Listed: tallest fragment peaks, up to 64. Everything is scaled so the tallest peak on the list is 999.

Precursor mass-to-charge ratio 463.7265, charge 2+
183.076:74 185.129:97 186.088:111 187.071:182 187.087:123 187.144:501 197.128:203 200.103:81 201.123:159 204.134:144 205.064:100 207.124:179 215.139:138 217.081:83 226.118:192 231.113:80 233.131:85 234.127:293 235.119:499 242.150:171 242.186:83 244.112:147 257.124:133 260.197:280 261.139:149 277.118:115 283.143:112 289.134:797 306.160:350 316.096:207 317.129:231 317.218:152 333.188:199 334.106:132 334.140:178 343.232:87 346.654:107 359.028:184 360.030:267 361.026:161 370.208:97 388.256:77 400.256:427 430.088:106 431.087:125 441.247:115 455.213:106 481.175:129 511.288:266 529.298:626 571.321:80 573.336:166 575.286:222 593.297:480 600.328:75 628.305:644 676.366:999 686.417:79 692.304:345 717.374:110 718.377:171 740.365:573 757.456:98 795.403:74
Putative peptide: WFEGM[Oxidation]LK (90%)
Mods: oxidation on M5 | Chemical formula: C44H63N9O11S | Calculated monoisotopic mass: 925.4368 Da | Precursor mass error: +1.8 ppm | Intensity explained: 31% | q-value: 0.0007 | From protein: magnesium chelatase (bchH-3, H2VFJ9) | Measured neutral mass: 925.438 Da | Residues whose order the peaks leave open: E3-M5, L6-K7
Peaks accounted for:
242.186,y2-H2O
260.197,y2
306.160,a2
343.232,y3-CH4SO
400.256,y4-CH4SO
455.213,precursor-NH3++
529.298,y5-CH4SO
575.286,y5-H2O
593.297,y5
676.366,y6-CH4SO
740.365,y6
Likely also present: GLAINAAIGK, charge 2, m/z 464.29; its peaks: y2 204.134, b3 242.150, y3 317.218, y4 388.256, y6 573.336, y7 686.417, y8 757.456

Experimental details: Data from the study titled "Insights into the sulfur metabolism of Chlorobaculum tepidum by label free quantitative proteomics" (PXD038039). Sample from Chlorobaculum tepidum TLS. The proteins were cleaved with trypsin. Fragmentation | HCD.